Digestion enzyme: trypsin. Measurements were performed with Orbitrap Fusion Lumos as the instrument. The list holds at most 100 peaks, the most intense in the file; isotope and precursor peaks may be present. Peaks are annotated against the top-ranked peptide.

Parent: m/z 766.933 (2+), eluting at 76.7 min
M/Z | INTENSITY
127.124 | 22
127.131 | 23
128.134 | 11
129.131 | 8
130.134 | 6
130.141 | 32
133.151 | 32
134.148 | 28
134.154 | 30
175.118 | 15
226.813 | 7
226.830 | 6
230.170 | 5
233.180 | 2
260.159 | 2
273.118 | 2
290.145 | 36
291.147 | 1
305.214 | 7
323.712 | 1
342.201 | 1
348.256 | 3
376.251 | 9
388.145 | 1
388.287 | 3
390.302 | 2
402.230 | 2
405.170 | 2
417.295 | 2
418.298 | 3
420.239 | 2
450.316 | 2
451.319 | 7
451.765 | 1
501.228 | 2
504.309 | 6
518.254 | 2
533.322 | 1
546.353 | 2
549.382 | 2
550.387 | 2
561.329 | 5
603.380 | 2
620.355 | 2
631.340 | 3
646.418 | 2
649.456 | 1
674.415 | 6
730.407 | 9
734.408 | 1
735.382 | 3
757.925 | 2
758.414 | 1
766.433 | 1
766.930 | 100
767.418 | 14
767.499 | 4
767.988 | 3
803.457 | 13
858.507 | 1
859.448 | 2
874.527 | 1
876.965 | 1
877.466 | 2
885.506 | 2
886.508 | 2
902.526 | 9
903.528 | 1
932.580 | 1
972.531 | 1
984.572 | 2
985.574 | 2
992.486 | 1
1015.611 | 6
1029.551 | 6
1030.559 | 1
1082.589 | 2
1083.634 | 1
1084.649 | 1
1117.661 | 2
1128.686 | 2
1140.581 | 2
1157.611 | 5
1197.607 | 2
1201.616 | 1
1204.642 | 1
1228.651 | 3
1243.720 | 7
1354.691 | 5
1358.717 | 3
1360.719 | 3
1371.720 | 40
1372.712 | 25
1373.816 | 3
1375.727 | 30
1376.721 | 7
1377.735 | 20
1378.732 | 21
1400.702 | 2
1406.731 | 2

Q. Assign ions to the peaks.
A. tag reporter = 127.124; tag reporter = 127.131; tag reporter = 128.134; tag reporter = 129.131; tag reporter = 130.134; tag reporter = 130.141; tag reporter = 133.151; tag reporter = 134.148; tag reporter = 134.154; y1 = 175.118; y2-NH3 = 273.118; y2 = 290.145; y2 M+1 = 291.147; tag ion = 305.214; internal IEV = 342.201; a1 = 348.256; b1 = 376.251; y3-NH3 = 388.145; y3 = 405.170; y4-NH3 = 501.228; b2 = 504.309; y4 = 518.254; b3 = 561.329; y5 = 631.340; a4 = 646.418; b4 = 674.415; y6 = 730.407; parent-H2O(2+) = 757.925; parent-NH3(2+) = 758.414; parent(2+) = 766.930; b5 = 803.457; y7 = 859.448; a6 = 874.527; b6-NH3 = 885.506; b6 = 902.526; b6 M+1 = 903.528; y8 = 972.531; b7 = 1015.611; y9 = 1029.551; y9 M+1 = 1030.559; b8 = 1128.686; y10-NH3 = 1140.581; y10 = 1157.611; b9 = 1243.720

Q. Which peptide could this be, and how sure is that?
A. [+304.2071]-AQGIEVLLDDR (99%)

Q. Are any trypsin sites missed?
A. None were missed.

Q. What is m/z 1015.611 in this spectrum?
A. The ion b7 accounts for m/z 1015.611: the first 7 residues (AQGIEVL), charge 1+.